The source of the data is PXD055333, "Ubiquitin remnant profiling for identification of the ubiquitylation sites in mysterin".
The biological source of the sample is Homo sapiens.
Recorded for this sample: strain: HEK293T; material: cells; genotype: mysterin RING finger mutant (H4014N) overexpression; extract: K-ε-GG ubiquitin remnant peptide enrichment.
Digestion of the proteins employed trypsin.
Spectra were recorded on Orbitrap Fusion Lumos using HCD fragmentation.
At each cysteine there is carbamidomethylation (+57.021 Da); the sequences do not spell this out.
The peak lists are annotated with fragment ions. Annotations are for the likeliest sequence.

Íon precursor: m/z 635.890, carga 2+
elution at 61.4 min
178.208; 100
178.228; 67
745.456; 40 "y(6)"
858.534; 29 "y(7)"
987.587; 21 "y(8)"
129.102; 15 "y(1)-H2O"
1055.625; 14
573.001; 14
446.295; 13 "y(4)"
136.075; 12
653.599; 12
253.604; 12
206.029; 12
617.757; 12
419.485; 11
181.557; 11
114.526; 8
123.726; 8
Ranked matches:
#1 LGLELGK(+114.04)VVTK (0.90)
Mods: a diglycine remnant of ubiquitin on K7
Molecular formula: C57H103N15O17
Matched intensity: 29%
Bond coverage: 4 of 10
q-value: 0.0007
Measured neutral mass: 1269.765 Da